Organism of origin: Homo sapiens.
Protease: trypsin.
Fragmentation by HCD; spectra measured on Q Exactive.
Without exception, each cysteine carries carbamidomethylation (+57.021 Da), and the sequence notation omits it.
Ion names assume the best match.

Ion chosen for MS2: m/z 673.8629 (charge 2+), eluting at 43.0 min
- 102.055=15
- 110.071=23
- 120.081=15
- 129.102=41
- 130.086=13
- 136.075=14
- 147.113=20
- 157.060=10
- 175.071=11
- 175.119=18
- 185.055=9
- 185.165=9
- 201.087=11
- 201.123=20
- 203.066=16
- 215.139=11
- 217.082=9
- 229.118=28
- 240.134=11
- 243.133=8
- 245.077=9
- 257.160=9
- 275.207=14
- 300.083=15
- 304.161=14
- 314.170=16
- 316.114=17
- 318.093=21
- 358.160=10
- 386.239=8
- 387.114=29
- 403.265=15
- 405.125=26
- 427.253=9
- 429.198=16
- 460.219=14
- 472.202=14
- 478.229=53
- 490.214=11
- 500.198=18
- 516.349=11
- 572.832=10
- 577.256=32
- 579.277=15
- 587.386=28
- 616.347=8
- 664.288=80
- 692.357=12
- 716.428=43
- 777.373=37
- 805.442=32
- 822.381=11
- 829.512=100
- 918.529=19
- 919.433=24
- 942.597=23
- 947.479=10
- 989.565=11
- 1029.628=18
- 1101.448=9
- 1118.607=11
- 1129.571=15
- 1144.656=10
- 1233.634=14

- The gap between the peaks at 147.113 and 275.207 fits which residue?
  Here the gap is 128.094, a match for lysine (K) with its residue mass of 128.095.

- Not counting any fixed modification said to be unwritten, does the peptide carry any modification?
  Yes, this peptide has deamidation on N1.

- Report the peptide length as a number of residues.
  12 residues in total.

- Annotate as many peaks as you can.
  147.11: y1, 275.21: y2, 403.27: y3, 516.35: y4, 587.39: y5, 716.43: y6, 829.51: y7, 942.60: y8, 1029.63: y9, 1144.66: y10, 572.83: y10^2+, 616.35: y11^2+, 203.07: b2, 318.09: b3, 405.13: b4, 129.10: y1-H2O, 130.09: y1-NH3, 386.24: y3-NH3, 185.06: b2-H2O, 300.08: b3-H2O, 387.11: b4-H2O, 500.20: b5-H2O, 175.07: a2, 314.17: internal LEA, 427.25: internal ILEA, 102.06: imm. E

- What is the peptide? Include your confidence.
  N[Deamidated]SDSILEAIQKK, 0.99

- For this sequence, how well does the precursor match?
  The computed m/z is 673.8617; the error is therefore +1.7 ppm.

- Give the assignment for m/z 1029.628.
  The peak at m/z 1029.628 is the ion y9, which here means the last 9 residues (SILEAIQKK), charge 1+.

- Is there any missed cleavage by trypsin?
  Yes, 1: after K11.